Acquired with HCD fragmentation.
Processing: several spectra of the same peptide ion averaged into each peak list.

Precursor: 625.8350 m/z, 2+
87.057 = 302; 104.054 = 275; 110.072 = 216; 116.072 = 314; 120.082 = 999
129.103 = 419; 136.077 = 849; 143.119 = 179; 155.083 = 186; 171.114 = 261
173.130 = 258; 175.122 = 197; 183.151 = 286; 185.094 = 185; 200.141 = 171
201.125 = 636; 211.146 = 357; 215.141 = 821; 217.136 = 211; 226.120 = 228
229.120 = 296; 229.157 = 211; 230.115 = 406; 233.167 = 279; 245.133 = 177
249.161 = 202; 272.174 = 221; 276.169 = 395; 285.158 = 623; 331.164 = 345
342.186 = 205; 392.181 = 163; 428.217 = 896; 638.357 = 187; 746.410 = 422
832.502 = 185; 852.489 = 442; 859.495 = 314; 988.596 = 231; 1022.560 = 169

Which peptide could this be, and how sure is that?
  DLYIELLDTR (0.99)

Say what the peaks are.
136.077 [Imm-Y] | 175.122 [y1] | 201.125 [a2] | 229.120 [b2] | 276.169 [y2] | 392.181 [b3] | 746.410 [y6] | 859.495 [y7] | 1022.560 [y8]

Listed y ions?
y1, y2, y6, y7 and y8.

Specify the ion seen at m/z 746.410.
You are looking at y6 at m/z 746.410, which corresponds to the last 6 residues (ELLDTR), charge 1+.